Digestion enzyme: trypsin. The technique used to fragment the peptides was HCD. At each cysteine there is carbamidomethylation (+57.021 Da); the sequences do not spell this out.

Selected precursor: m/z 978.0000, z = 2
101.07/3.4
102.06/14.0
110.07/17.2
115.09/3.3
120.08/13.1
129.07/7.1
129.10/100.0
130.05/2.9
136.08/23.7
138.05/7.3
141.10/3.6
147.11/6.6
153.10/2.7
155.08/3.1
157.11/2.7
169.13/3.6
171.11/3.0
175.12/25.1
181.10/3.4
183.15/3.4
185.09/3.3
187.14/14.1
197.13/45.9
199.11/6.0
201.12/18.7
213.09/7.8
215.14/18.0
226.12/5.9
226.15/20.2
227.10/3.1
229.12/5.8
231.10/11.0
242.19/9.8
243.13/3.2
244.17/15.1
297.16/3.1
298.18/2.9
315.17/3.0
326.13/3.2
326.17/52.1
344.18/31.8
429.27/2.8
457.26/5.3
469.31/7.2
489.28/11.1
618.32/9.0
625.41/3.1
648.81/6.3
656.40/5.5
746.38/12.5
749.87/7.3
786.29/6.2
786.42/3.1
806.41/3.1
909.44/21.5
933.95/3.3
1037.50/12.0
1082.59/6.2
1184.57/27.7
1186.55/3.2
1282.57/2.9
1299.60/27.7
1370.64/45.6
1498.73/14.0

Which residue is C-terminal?
The residue is arginine (R).

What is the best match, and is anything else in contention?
{"LTELKADFQYQESNLR": "99%"}

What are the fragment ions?
101.07: Imm-Q, 102.06: Imm-E, 120.08: Imm-F, 136.08: Imm-Y, 157.11: y1-H2O, 175.12: y1, 187.14: a2, 197.13: b2-H2O, 213.09: internal-TE-H2O, 215.14: b2, 231.10: internal-TE, 242.19: internal-LK, 243.13: internal-EL, 315.17: internal-KAD, 326.17: b3-H2O, 344.18: b3, 429.27: a4, 457.26: b4, 489.28: y4, 618.32: y5, 656.40: b6, 746.38: y6, 749.87: y12^2, 806.41: y13^2, 909.44: y7, 1037.50: y8, 1184.57: y9, 1282.57: y10-NH3, 1299.60: y10, 1370.64: y11, 1498.73: y12

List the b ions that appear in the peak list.
b2, b3, b4 and b6.

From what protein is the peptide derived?
Protein FAM76B (FAM76B, Q5HYJ3), residues 277 to 292.

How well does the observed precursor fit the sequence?
The mass error is +3.0 ppm, as the calculated m/z is 977.9971.